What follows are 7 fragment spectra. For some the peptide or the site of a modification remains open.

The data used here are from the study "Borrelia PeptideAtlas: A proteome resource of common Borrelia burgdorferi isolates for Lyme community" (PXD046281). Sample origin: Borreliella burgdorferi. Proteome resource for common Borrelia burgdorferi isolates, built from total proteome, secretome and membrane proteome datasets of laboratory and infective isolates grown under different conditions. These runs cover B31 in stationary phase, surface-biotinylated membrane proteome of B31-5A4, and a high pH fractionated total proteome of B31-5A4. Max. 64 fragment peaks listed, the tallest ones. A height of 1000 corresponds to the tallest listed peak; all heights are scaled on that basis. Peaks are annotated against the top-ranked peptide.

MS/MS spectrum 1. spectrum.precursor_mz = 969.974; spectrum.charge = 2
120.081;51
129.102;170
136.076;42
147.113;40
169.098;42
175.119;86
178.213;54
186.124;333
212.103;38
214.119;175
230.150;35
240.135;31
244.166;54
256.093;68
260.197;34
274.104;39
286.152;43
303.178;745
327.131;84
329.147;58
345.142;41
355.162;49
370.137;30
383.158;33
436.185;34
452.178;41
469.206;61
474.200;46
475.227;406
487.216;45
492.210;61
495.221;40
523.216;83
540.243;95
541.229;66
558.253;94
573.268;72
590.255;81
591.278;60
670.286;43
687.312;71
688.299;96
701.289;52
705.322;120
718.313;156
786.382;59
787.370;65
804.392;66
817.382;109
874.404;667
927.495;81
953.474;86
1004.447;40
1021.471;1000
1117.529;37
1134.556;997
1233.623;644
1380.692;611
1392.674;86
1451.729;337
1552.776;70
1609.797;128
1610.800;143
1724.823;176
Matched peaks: none
ID: unassigned

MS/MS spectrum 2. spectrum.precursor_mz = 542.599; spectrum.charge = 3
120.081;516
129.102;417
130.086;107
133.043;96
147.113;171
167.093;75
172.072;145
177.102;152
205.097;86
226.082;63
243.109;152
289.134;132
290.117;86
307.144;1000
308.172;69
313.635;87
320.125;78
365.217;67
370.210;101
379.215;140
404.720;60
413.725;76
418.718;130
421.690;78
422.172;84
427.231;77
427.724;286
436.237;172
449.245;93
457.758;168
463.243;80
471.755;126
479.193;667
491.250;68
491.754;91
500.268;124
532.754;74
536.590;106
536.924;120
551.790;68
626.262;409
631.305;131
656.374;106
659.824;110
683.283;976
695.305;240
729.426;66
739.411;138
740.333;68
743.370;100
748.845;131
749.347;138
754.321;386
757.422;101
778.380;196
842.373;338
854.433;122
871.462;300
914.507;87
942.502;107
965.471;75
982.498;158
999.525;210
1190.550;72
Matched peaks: 147.113 -> y1 | 307.144 -> y2 | 422.172 -> y3 | 479.193 -> y4 | 626.262 -> y5 | 313.635 -> y5 2+ | 683.283 -> y6 | 754.321 -> y7 | 748.845 -> y13 2+ | 656.374 -> b5 | 757.422 -> b6 | 379.215 -> b6 2+ | 871.462 -> b7 | 436.237 -> b7 2+ | 942.502 -> b8 | 471.755 -> b8 2+ | 999.525 -> b9 | 500.268 -> b9 2+ | 659.824 -> b12 2+ | 129.102 -> y1-H2O | 130.086 -> y1-NH3 | 289.134 -> y2-H2O | 290.117 -> y2-NH3 | 740.333 -> y13-NH3 2+ | 739.411 -> b6-H2O | 370.210 -> b6-H2O 2+ | 854.433 -> b7-NH3 | 427.231 -> b7-H2O 2+ | 427.724 -> b7-NH3 2+ | 463.243 -> b8-NH3 2+ | 982.498 -> b9-NH3 | 491.754 -> b9-NH3 2+ | 729.426 -> a6 | 914.507 -> a8 | 536.590 -> precursor-NH3 3+ | 177.102 -> GF-CO internal | 205.097 -> GF internal | 243.109 -> NAG internal | 320.125 -> FGD internal | 120.081 -> Imm-F | 133.043 -> Imm-C(cam) | 536.924 -> precursor-NH3 3+ M+1 | 749.347 -> y13 2+ M+1
ID: KLREETNAGFGDC[Carbamidomethyl]K selected as M+1 99%
Modifications: carbamidomethylation on C13
Chemical formula: C67H109N21O24S

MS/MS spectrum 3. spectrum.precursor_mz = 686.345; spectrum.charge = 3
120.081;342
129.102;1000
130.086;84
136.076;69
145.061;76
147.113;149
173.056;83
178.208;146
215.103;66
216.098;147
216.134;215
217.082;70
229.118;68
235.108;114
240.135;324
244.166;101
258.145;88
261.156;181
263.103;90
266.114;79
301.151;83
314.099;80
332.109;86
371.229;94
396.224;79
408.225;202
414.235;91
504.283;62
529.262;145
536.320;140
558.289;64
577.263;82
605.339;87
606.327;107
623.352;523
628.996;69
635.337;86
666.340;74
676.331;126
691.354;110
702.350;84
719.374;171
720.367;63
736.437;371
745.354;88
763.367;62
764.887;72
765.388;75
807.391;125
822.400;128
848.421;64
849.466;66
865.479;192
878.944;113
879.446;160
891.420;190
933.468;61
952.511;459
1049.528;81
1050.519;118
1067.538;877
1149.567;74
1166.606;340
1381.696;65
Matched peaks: 147.113 -> y1 | 261.156 -> y2 | 408.225 -> y3 | 536.320 -> y4 | 623.352 -> y5 | 736.437 -> y6 | 865.479 -> y7 | 952.511 -> y8 | 1067.538 -> y9 | 1166.606 -> y10 | 1381.696 -> y12 | 691.354 -> y12 2+ | 764.887 -> y13 2+ | 822.400 -> y14 2+ | 878.944 -> y15 2+ | 628.996 -> y16 3+ | 129.102 -> y1-H2O | 130.086 -> y1-NH3 | 605.339 -> y5-H2O | 606.327 -> y5-NH3 | 1049.528 -> y9-H2O | 1050.519 -> y9-NH3 | 215.103 -> VD internal | 216.098 -> SQ internal | 216.134 -> SK internal | 217.082 -> SE internal | 229.118 -> ID internal | 235.108 -> FS internal | 263.103 -> DF internal | 314.099 -> DSE-H2O internal | 332.109 -> DSE internal | 504.283 -> KIDF internal | 120.081 -> Imm-F | 765.388 -> y13 2+ M+1 | 879.446 -> y15 2+ M+1
ID: [Acetyl]-EKIDFSQVDSEISKFNK selected as M+1 99%
Modifications: acetylation on the N-terminus
Chemical formula: C91H142N22O32

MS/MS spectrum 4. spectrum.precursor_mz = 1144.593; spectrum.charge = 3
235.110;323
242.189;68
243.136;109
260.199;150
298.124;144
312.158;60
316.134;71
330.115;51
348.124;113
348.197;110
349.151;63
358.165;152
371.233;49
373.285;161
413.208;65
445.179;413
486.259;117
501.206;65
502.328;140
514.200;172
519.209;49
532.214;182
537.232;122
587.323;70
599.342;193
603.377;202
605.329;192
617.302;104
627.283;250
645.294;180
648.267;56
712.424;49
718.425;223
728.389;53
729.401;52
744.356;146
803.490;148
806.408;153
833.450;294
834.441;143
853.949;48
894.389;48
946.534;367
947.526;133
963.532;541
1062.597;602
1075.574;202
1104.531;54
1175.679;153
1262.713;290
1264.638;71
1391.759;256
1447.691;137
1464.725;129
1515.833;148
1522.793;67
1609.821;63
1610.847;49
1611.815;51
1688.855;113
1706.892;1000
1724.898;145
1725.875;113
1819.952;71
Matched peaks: 260.199 -> y2 | 373.285 -> y3 | 502.328 -> y4 | 603.377 -> y5 | 803.490 -> y7 | 963.532 -> y8 | 1062.597 -> y9 | 1175.679 -> y10 | 1262.713 -> y11 | 1391.759 -> y12 | 1522.793 -> y13 | 1609.821 -> y14 | 1706.892 -> y15 | 853.949 -> y15 2+ | 1819.952 -> y16 | 235.110 -> b2 | 348.197 -> b3 | 605.329 -> b5 | 718.425 -> b6 | 833.450 -> b7 | 946.534 -> b8 | 1075.574 -> b9 | 1464.725 -> b13 | 1611.815 -> b14 | 806.408 -> b14 2+ | 1724.898 -> b15 | 242.189 -> y2-H2O | 1688.855 -> y15-H2O | 587.323 -> b5-H2O | 1447.691 -> b13-NH3 | 243.136 -> EL internal | 298.124 -> PSM-H2O internal | 316.134 -> PSM internal | 330.115 -> SME-H2O internal | 348.124 -> SME internal | 349.151 -> SNF internal | 358.165 -> ELD internal | 371.233 -> IKE internal | 445.179 -> PSME internal | 486.259 -> KELD internal | 532.214 -> PSMES internal | 645.294 -> PSMESI internal | 834.441 -> b7 M+1 | 947.526 -> b8 M+1 | 1610.847 -> y14 M+1 | 1725.875 -> b15 M+1
ID: SFIKELDIESTSNFLPSMESIVC[Carbamidomethyl]SLTEILK selected as M+1 99%
Modifications: carbamidomethylation on C23
Chemical formula: C152H248N34O51S2

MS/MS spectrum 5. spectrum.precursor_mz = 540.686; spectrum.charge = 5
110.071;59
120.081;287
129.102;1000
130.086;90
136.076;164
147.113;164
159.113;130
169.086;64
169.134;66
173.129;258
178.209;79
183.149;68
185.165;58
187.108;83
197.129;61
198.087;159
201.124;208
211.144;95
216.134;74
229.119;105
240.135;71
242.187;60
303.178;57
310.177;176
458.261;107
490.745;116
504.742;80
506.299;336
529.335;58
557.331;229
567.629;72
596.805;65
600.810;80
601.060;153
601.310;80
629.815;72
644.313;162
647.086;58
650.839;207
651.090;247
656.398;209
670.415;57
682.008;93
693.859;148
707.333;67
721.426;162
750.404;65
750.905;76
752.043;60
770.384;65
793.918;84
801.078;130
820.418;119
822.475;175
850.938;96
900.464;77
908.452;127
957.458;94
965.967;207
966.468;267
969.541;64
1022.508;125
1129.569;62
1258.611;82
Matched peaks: 147.113 -> y1 | 310.177 -> y2 | 506.299 -> y4 | 721.426 -> y6 | 822.475 -> y7 | 969.541 -> y8 | 1129.569 -> y9 | 1258.611 -> y10 | 629.815 -> y10 2+ | 693.859 -> y11 2+ | 750.404 -> y12 2+ | 793.918 -> y13 2+ | 850.938 -> y14 2+ | 567.629 -> y14 3+ | 908.452 -> y15 2+ | 965.967 -> y16 2+ | 644.313 -> y16 3+ | 1022.508 -> y17 2+ | 682.008 -> y17 3+ | 187.108 -> b2 | 557.331 -> b5 | 656.398 -> b6 | 600.810 -> b11 2+ | 129.102 -> y1-H2O | 130.086 -> y1-NH3 | 957.458 -> y16-NH3 2+ | 159.113 -> a2 | 529.335 -> a5 | 900.464 -> precursor 3+ | 169.134 -> PV-CO internal | 173.129 -> SL-CO internal | 197.129 -> PV internal | 201.124 -> SL internal | 216.134 -> SK internal | 229.119 -> EV internal | 242.187 -> LK internal | 458.261 -> SLKE internal | 120.081 -> Imm-F | 136.076 -> Imm-Y | 601.310 -> b11 2+ M+1 | 750.905 -> y12 2+ M+1 | 966.468 -> y16 2+ M+1
ID: VSLKEVLDDNSLKEC[Carbamidomethyl]FTSKPVYK 99%
Modifications: carbamidomethylation on C15
Chemical formula: C120H195N29O39S

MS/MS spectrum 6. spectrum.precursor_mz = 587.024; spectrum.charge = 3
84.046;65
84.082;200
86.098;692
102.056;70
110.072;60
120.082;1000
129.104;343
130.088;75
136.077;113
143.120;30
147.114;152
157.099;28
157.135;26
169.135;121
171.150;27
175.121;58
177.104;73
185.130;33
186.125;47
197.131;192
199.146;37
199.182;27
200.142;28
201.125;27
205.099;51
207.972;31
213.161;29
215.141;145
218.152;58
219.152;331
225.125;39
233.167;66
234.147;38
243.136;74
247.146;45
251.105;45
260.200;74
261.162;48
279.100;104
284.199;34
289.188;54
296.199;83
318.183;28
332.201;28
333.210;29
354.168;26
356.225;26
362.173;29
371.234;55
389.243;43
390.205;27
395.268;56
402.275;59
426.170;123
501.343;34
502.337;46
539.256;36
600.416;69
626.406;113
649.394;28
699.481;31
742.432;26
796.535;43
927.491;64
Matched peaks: 147.114 -> y1 | 218.152 -> y2 | 289.188 -> y3 | 402.275 -> y4 | 501.343 -> y5 | 600.416 -> y6 | 699.481 -> y7 | 796.535 -> y8 | 129.104 -> y1-H2O | 130.088 -> y1-NH3 | 200.142 -> y2-H2O | 201.125 -> y2-NH3 | 186.125 -> b3-H2O 2+ | 626.406 -> b6-H2O | 157.135 -> IA-CO internal | 169.135 -> PV-CO internal | 171.150 -> VV-CO internal | 185.130 -> IA internal | 197.131 -> PV internal | 199.146 -> VV internal | 213.161 -> VL internal | 233.167 -> FI-CO internal | 261.162 -> FI internal | 284.199 -> VLA internal | 296.199 -> PVV internal | 332.201 -> FIA internal | 395.268 -> PVVV internal | 84.082 -> Imm-K-NH3 | 86.098 -> Imm-L/I | 120.082 -> Imm-F | 502.337 -> y5 M+1
ID: KFIAAIC[Carbamidomethyl]ASPVVVLAAK selected as M+1 99%
Modifications: carbamidomethylation on C7
Chemical formula: C82H140N20O20S

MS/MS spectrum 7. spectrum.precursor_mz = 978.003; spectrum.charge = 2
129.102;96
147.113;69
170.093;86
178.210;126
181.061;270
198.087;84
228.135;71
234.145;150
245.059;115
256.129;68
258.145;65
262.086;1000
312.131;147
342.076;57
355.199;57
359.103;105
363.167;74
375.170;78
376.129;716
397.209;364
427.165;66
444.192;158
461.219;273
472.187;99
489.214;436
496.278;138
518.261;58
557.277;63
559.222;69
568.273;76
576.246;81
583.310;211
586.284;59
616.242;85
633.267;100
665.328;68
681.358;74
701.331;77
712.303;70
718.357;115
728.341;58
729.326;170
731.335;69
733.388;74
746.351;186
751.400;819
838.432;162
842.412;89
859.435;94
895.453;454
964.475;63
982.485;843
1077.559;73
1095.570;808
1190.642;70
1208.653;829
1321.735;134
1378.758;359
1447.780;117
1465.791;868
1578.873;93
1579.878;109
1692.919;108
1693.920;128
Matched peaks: 147.113 -> y1 | 234.145 -> y2 | 397.209 -> y3 | 496.278 -> y4 | 583.310 -> y5 | 751.400 -> y7 | 838.432 -> y8 | 895.453 -> y9 | 982.485 -> y10 | 1095.570 -> y11 | 1208.653 -> y12 | 1321.735 -> y13 | 1378.758 -> y14 | 1465.791 -> y15 | 1578.873 -> y16 | 1692.919 -> y17 | 262.086 -> b2 | 376.129 -> b3 | 489.214 -> b4 | 576.246 -> b5 | 633.267 -> b6 | 746.351 -> b7 | 859.435 -> b8 | 129.102 -> y1-H2O | 964.475 -> y10-H2O | 1077.559 -> y11-H2O | 1190.642 -> y12-H2O | 1447.780 -> y15-H2O | 198.087 -> b2-CH4SO | 245.059 -> b2-NH3 | 312.131 -> b3-CH4SO | 359.103 -> b3-NH3 | 472.187 -> b4-NH3 | 559.222 -> b5-NH3 | 616.242 -> b6-NH3 | 728.341 -> b7-H2O | 729.326 -> b7-NH3 | 842.412 -> b8-NH3 | 461.219 -> a4 | 718.357 -> a7 | 228.135 -> NI internal | 256.129 -> SPA internal | 258.145 -> ISG internal | 355.199 -> PASV internal | 375.170 -> M[Oxidation]NI internal | 518.261 -> PASVY internal | 1579.878 -> y16 M+1 | 1693.920 -> y17 M+1
ID: NM[Oxidation]NISGIILSGSPASVYSK selected as M+1 99%
Modifications: oxidation on M2
Chemical formula: C84H140N22O29S